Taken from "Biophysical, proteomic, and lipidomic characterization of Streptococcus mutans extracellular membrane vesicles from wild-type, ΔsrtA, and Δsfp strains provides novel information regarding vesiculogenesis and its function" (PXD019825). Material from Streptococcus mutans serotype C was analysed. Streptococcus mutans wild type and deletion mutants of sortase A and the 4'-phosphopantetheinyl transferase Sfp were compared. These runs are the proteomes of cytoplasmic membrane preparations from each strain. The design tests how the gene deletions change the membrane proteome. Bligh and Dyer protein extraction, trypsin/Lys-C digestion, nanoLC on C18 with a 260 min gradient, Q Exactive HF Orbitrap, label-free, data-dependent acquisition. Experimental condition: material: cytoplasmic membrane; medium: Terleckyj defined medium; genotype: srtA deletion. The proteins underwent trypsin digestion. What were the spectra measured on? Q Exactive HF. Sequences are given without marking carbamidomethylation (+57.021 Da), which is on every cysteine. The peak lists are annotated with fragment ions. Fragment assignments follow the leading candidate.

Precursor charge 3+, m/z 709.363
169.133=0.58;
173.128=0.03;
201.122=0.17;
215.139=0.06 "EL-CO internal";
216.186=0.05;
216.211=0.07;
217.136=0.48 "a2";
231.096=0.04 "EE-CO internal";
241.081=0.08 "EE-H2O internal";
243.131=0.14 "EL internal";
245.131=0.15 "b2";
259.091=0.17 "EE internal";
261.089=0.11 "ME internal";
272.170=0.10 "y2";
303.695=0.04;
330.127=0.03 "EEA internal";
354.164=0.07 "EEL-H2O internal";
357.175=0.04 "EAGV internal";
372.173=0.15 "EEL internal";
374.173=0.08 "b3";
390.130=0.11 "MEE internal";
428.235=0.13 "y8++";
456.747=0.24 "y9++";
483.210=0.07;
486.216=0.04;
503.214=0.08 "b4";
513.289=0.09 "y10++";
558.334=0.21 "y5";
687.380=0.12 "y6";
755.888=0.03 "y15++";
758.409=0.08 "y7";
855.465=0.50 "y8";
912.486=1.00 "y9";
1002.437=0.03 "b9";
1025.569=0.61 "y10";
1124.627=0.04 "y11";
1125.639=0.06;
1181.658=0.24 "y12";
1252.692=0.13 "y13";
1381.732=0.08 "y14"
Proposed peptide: LMEELEEAGVIGPAEGTKPR [almost certain, 99%]
Bond coverage: 15 of 19 | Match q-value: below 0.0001 | Protein match: DNA translocase FtsK (ftsK, Q8DSX7) | Residues: 762-781 | Protein's organism: Streptococcus mutans | Order not fixed by the main ion series: L1-M2, G16-K18, P19-R20